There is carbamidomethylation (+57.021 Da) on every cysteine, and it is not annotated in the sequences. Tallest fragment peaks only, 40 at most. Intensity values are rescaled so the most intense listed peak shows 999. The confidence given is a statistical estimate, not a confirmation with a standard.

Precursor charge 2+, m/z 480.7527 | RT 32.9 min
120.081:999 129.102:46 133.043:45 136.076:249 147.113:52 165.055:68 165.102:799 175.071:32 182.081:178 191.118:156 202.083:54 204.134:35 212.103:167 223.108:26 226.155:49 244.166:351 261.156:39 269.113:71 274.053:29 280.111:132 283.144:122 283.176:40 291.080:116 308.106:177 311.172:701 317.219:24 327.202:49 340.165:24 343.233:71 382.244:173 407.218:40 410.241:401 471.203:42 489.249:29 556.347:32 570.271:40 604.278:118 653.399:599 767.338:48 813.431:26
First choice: FCPNVVPK 99%
Modified residues: only the fixed ones | Formula: C44H69N11O11S | Mass error: +1.0 ppm | Matched intensity: 59% | Bond coverage: 6 of 7 | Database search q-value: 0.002 | From protein: Allergen Api m 6.03 / Api m 6.04 (P83563) | Observed mass: 959.491 Da | Stretches of unproven order: N4-V5
Ions assigned:
120.081 999 immonium F
129.102 46 y1-H2O
133.043 45 immonium C(cam)
136.076 249 ?
147.113 52 y1
165.055 68 ?
165.102 799 ?
175.071 32 ?
182.081 178 ?
191.118 156 ?
202.083 54 ?
204.134 35 ?
212.103 167 ?
223.108 26 ?
226.155 49 y2-H2O
244.166 351 y2
261.156 39 ?
269.113 71 ?
274.053 29 ?
280.111 132 a2
283.144 122 ?
283.176 40 ?
291.080 116 ?
308.106 177 b2
311.172 701 int(PNV)
317.219 24 ?
327.202 49 y6++
340.165 24 ?
343.233 71 y3
382.244 173 ?
407.218 40 y7++
410.241 401 int(PNVV)
471.203 42 int(CPNV)
489.249 29 ?
556.347 32 y5
570.271 40 ?
604.278 118 ?
653.399 599 y6
767.338 48 ?
813.431 26 y7

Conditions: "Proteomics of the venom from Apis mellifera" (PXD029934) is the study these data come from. This one is from Apis mellifera. The peptides result from digestion with trypsin. The spectra were recorded on Q Exactive HF-X.